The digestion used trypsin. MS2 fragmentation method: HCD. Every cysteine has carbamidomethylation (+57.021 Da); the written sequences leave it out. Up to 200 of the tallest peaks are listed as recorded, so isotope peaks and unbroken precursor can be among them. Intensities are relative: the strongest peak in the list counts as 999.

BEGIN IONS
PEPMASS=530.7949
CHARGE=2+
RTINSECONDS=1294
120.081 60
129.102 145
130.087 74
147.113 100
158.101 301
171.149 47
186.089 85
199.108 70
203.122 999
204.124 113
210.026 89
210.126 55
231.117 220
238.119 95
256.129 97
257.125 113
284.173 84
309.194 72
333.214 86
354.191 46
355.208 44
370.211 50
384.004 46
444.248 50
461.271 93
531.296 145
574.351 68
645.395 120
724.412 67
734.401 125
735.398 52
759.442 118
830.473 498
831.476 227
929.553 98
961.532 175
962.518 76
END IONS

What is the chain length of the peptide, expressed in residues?
10 residues in total.

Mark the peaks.
147.113: y1+, 333.214: y3+, 461.271: y4+, 574.351: y5+, 645.395: y6+, 759.442: y7+, 830.473: y8+, 929.553: y9+, 231.117: b2+, 129.102: y1-H2O+, 130.087: y1-NH3+, 444.248: y4-NH3+, 203.122: a2+, 186.089: internal AN, 257.125: internal ANA, 370.211: internal ANAI, 204.124: a2+ 13C, 831.476: y8+ 13C

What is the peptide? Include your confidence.
MVANAIQSVK [0.99]

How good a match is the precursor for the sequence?
Since the calculated m/z is 530.7946, the error works out to +0.5 ppm.